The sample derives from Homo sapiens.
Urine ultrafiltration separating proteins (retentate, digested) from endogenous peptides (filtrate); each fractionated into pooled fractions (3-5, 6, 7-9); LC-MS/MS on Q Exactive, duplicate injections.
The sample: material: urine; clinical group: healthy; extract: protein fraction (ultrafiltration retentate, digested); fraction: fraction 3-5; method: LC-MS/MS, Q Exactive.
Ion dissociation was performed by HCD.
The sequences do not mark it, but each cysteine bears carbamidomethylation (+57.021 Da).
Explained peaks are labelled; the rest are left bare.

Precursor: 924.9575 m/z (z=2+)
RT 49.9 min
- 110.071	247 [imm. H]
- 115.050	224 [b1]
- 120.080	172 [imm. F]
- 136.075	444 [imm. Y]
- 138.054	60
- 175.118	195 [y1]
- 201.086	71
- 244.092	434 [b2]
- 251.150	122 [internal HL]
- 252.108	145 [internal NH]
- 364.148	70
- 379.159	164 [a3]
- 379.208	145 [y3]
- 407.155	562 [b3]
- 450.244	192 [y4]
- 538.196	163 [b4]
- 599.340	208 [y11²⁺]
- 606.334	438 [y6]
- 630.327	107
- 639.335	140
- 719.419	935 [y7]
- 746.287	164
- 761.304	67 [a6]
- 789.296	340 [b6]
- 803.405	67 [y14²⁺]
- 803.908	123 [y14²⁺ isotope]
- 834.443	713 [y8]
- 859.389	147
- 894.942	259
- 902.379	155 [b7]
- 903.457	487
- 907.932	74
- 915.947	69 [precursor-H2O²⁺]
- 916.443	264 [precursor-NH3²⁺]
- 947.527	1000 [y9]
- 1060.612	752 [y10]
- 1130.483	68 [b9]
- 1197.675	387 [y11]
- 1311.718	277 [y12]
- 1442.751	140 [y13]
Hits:
* [+43.0058]-AEYMNHLIDIGVAGFR, very strong, 99%
PTMs: carbamylation on the N-terminus
Elemental formula: C82H125N23O24S
Share of listed intensity explained: 85%
Cleavages seen: 13 of 15
Precursor neutral mass: 1847.900 Da
Order taken from the database: G11-V12, G14-F15